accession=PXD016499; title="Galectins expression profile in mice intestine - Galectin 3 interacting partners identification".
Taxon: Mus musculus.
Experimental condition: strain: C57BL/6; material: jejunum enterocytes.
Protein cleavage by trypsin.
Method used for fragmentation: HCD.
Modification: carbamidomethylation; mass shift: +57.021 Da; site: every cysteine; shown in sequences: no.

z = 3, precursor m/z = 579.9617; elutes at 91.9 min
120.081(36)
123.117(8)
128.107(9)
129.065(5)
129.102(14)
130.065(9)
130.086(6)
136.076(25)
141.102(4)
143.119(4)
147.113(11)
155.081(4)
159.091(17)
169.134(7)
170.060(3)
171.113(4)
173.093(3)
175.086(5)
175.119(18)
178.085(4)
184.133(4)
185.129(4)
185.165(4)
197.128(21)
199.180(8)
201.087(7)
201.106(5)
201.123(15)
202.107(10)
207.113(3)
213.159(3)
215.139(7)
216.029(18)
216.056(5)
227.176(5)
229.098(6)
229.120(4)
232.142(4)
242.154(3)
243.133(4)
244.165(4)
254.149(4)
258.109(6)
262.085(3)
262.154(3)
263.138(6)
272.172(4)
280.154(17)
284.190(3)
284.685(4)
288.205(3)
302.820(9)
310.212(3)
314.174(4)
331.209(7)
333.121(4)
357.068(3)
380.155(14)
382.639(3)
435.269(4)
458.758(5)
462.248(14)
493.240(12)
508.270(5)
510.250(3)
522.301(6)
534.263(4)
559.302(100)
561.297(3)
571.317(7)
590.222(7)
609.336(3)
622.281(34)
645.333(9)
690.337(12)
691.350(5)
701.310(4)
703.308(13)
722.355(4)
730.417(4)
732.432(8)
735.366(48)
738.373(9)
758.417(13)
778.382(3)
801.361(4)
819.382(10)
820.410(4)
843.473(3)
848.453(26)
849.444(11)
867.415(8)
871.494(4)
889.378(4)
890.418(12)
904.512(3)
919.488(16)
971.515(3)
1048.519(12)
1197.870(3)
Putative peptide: (+42.01)-AEHLELLAEMPMVGR (confidence 99%)
PTMs: acetylation on the N-terminus
Elemental formula: C75H124N20O23S2
Precursor error: +2.5 ppm
Explained intensity: 39%
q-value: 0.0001
Order taken from the database: A1-H3
Peak assignments:
mz,ion
175.119,y1 +R
232.142,y2 +G
331.209,y3 +V
462.248,y4 +M
559.302,y5 +P
280.154,y5++
690.337,y6 +M
819.382,y7 +E
890.418,y8 +A
380.155,b3 +(+42.01)-AEH
493.240,b4 +L
622.281,b5 +E
735.366,b6 +L
848.453,b7 +L
919.488,b8 +A
1048.519,b9 +E